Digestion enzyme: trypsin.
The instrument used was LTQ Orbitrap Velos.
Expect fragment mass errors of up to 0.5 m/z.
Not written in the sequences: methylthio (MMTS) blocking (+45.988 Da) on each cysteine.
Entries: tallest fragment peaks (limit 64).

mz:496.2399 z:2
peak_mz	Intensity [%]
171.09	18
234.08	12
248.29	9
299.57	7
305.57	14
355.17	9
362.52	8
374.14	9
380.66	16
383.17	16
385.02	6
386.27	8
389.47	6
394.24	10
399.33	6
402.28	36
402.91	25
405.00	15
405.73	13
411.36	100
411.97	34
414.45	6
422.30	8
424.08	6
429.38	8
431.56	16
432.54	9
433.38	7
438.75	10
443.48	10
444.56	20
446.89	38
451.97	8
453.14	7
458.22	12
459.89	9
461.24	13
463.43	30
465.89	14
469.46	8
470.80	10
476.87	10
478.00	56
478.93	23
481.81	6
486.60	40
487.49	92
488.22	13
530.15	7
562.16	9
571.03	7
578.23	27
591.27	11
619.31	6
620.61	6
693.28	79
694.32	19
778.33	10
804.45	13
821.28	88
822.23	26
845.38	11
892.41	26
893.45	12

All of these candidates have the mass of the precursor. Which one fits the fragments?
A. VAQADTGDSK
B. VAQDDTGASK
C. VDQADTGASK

The answer is VAQDDTGASK, option B. Matched b and y ions stand at 10 for A, 14 for B and 10 for C.

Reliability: very high, 99%
Annotation: 234.08 (y2+), 578.23 (y6+), 693.28 (y7+), 821.28 (y8+), 411.36 (y8++), 892.41 (y9+), 446.89 (y9++), 171.09 (b2+), 845.38 (b9+), 402.28 (y8-H2O++), 386.27 (a4+), 487.49 (p-H2O++), 694.32 (y7+ 13C), 822.23 (y8+ 13C), 893.45 (y9+ 13C)